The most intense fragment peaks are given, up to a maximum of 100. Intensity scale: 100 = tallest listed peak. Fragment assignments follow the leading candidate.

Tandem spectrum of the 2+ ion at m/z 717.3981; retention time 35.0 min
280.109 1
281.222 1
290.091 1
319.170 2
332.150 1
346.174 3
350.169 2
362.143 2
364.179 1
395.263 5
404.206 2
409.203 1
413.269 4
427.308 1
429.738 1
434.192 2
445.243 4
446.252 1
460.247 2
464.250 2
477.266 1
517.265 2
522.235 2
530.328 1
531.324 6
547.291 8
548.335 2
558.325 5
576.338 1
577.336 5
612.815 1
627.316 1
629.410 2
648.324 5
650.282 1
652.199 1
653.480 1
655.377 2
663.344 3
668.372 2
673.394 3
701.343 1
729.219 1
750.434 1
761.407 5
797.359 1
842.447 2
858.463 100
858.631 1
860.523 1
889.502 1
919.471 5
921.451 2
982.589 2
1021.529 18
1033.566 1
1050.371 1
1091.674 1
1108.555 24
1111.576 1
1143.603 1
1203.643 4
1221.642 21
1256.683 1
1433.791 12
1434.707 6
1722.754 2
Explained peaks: [(319.170, "y3"), (434.192, "y4"), (547.291, "y5"), (648.324, "y6"), (761.407, "y7"), (858.463, "y8"), (429.738, "y8 2+"), (1021.529, "y9"), (1108.555, "y10"), (1221.642, "y11"), (413.269, "b4"), (576.338, "b5"), (673.394, "b6"), (1203.643, "y11-H2O"), (395.263, "b4-H2O"), (558.325, "b5-H2O"), (655.377, "b6-H2O"), (982.589, "b9-H2O"), (1433.791, "precursor"), (477.266, "int. LLSY")]
Candidate: VLLSYPLTLDSGR, probability 0.99
PTMs: none | Error: -7.6 ppm | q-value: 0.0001 | From protein: ADF-H domain-containing protein (PDIGIT_LOCUS15294, A0A9W4UTJ7) | Protein's organism: Periconia digitata | Termini: one end was not made by the enzyme | Order not fixed by the main ion series: V1-L2, S11-R13

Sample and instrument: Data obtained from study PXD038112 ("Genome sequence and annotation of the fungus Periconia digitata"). Species of origin: Periconia digitata. Conditions of this sample: strain: Y3 (CNCM I-4278); material: mycelium. The proteins had been digested by trypsin. The data come from timsTOF Pro.